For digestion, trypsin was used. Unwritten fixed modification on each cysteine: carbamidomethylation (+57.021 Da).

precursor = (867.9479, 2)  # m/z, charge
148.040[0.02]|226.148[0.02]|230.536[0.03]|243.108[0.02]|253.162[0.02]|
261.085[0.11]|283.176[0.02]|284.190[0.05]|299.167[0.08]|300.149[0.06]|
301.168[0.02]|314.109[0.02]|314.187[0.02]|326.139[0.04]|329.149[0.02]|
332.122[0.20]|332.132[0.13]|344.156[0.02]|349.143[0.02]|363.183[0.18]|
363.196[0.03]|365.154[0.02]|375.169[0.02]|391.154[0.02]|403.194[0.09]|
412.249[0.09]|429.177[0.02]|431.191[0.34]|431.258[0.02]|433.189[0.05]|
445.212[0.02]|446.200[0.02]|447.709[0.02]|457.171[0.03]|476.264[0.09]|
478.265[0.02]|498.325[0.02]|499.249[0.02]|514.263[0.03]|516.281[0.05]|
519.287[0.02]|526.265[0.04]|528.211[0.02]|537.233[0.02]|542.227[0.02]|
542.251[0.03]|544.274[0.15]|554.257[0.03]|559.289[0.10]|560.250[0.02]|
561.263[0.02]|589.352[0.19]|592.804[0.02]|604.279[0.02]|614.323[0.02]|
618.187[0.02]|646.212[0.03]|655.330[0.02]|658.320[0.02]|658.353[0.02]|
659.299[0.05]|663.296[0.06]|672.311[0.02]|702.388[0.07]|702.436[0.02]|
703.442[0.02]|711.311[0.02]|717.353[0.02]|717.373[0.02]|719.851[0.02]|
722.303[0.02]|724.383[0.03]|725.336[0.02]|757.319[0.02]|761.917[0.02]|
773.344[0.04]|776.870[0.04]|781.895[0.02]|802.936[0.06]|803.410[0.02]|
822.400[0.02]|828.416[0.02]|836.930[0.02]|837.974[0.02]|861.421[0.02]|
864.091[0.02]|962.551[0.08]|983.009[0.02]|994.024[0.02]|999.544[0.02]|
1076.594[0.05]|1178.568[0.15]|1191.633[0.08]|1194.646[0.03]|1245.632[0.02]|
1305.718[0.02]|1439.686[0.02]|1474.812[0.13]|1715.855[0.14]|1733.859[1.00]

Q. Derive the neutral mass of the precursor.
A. M = (m/z − 1.00728) × 2 = 1733.881 Da.

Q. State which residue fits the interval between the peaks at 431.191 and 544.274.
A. A residue mass of 113.084, that of leucine or isoleucine (L/I), matches the observed gap of 113.083.

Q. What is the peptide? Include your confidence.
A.
#1 MEAVLNDPYILITDK (prob. 0.99)

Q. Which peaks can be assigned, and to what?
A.
* 431.191 = b4+
* 589.352 = y5+
* 363.183 = y3+
* 544.274 = b5+
* 1474.812 = y13+
* 332.132 = b3+
* 261.085 = b2+
* 476.264 = y4+
* 962.551 = y8+
* 1191.633 = y10+
* 702.388 = y12++
* 516.281 = a5+
* 526.265 = b5-H2O+
* 773.344 = b7+
* 702.436 = y6+
* 314.109 = b3-H2O+
* 658.320 = b6+

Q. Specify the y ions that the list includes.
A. y3, y4, y5, y6, y8, y10, y12 and y13.